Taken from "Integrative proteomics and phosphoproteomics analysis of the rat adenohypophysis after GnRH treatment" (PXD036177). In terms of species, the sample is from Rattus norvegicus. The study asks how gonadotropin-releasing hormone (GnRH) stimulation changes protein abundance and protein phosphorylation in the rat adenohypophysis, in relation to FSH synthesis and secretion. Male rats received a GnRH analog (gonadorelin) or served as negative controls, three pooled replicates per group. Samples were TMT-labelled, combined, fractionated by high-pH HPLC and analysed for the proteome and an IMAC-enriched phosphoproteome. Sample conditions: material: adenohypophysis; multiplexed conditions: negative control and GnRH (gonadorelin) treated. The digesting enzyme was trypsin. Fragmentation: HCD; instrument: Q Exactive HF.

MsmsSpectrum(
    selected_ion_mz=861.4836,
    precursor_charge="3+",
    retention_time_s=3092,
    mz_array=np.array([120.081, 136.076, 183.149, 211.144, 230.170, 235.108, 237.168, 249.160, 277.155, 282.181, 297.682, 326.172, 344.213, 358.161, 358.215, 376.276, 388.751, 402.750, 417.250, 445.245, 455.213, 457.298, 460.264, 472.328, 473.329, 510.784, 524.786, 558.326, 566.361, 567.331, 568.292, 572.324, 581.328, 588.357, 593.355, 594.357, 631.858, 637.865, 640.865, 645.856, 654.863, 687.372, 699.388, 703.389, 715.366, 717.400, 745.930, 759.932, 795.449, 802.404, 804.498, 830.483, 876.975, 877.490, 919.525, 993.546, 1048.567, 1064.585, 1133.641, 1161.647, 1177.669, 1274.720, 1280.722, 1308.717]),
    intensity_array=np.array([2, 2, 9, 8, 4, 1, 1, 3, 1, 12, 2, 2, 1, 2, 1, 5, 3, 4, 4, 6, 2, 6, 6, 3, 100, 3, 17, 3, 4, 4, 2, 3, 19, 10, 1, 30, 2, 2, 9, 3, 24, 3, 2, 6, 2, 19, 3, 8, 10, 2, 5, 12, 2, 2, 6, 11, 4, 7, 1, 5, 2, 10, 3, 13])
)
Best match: (tmt)-NLHPLN(deam)ELFPLAYIEDPK(tmt) (confidence 0.99)
Modified residues: a TMT 6/10/11-plex tag on the N-terminus, deamidation on N6 and a TMT 6/10/11-plex tag on K18 | Monoisotopic mass: 2581.4198 Da | Precursor error: +3.6 ppm | Bond coverage: 16 of 17 | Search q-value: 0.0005 | Stretches of unproven order: P4-L5
Labelled peaks:
120.081 → F immonium
136.076 → Y immonium
183.149 → internal-PL-CO
211.144 → internal-PL
230.170 → cleaved tag
235.108 → internal-AY
237.168 → y2++
249.160 → internal-YI-CO
277.155 → internal-YI
282.181 → internal-PLA
297.682 → b3++
326.172 → internal-PLN(deam)
344.213 → b1
358.161 → internal-LN(deam)E
358.215 → internal-LFP
376.276 → y1
402.750 → b5++
445.245 → internal-PLAY
455.213 → internal-PLN(deam)E
457.298 → b2
460.264 → b6++
473.329 → y2
524.786 → b7++
558.326 → internal-PLAYI
566.361 → a3
572.324 → b8-H2O++
581.328 → b8++
588.357 → y3
594.357 → b3
637.865 → y9++
645.856 → b9-H2O++
654.863 → b9++
687.372 → internal-PLAYIE
699.388 → y4-H2O
703.389 → b10++
715.366 → internal-PLN(deam)ELF
717.400 → y4
759.932 → b11++
795.449 → b12++
804.498 → b5
830.483 → y5
876.975 → b13++
919.525 → b6
993.546 → y6
1048.567 → b7
1064.585 → y7
1161.647 → b8
1177.669 → y8
1274.720 → y9
1280.722 → a9
1308.717 → b9